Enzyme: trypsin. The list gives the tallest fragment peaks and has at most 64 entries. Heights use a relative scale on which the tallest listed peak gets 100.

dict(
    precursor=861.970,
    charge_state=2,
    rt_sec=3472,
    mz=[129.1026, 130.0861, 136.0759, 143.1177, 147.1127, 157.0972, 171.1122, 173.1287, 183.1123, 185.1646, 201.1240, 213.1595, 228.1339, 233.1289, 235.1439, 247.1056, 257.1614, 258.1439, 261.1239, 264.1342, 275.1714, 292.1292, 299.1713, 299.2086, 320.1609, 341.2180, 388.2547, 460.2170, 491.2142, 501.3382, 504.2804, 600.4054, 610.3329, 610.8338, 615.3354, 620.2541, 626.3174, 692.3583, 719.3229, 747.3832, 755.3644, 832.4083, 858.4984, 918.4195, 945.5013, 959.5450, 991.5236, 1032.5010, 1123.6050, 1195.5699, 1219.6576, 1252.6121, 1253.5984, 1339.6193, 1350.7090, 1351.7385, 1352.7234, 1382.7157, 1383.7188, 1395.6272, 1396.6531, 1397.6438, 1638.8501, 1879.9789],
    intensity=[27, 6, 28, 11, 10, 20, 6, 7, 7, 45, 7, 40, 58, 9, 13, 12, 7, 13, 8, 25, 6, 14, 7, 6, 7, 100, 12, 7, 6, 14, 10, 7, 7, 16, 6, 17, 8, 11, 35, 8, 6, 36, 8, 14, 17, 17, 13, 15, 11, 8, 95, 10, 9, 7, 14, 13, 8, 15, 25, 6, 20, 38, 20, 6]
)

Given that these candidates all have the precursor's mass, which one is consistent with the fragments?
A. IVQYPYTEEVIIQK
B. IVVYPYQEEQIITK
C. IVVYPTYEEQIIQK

A.

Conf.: very strong, 99%
Interpreted peaks: 341.2180 [b3], 1219.6576 [y10], 228.1339 [internal VQ], 185.1646 [a2], 213.1595 [b2], 719.3229 [internal PYTEEV], 136.0759 [Imm-Y], 129.1026 [y1-18], 264.1342 [internal QY-28], 1383.7188 [y11 13C], 959.5450 [y8], 620.2541 [internal PYTEE], 1382.7157 [y11], 501.3382 [y4], 292.1292 [internal QY], 258.1439 [y2-17], 388.2547 [y3], 147.1127 [y1], 504.2804 [b4], 233.1289 [internal YP-28], 261.1239 [internal YP], 858.4984 [y7], 600.4054 [y5], 257.1614 [y2-18], 610.3329 [y10^2+], 275.1714 [y2], 491.2142 [internal PYTE], 130.0861 [y1-17]